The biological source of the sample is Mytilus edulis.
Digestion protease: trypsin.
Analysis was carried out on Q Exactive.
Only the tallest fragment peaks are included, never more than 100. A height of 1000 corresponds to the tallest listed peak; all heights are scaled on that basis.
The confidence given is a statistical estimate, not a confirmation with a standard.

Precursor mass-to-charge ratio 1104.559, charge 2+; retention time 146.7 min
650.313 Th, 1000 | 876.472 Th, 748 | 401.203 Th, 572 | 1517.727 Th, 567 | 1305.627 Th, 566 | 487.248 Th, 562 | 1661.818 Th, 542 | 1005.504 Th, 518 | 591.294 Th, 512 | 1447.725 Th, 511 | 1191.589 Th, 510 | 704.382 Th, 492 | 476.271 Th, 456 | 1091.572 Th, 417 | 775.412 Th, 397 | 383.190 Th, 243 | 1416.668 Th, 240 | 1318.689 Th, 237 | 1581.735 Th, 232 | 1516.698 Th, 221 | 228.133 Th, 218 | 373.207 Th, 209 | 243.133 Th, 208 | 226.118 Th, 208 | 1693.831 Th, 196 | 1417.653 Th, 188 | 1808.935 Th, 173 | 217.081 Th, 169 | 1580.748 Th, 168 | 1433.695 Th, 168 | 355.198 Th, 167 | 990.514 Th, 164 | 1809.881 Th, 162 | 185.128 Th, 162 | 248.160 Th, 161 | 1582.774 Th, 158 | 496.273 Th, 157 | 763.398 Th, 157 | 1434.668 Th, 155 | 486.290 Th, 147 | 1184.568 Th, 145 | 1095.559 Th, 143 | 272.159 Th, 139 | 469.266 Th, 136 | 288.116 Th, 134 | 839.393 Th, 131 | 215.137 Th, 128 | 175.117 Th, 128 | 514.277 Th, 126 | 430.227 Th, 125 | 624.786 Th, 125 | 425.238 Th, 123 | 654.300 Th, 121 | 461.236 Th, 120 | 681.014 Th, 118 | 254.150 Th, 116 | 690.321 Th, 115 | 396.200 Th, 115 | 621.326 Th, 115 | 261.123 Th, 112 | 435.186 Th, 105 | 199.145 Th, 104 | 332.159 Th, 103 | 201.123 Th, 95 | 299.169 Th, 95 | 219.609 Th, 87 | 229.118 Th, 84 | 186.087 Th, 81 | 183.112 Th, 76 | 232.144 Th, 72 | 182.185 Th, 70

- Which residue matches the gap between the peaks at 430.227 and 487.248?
  Gap: 57.021 | Match: glycine (G) | Residue mass: 57.021

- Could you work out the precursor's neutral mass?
  2207.103 Da, i.e. (m/z − 1.00728) × 2.

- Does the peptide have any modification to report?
  None to report.

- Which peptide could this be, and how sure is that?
  LNATFDVENLTNLIYGGPEK
Posterior probability: 0.99

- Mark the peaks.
  228.133: b2+ | 299.169: b3+ | 355.198: y3-H2O+ | 373.207: y3+ | 383.190: b4-NH3+ | 430.227: y4+ | 435.186: ATFD internal | 487.248: y5+ | 650.313: y6+ | 763.398: y7+ | 876.472: y8+ | 990.514: y9+ | 1091.572: y10+ | 1095.559: precursor-H2O++ | 1318.689: y12+ | 1447.725: y13+ | 1661.818: y15+ | 1808.935: y16+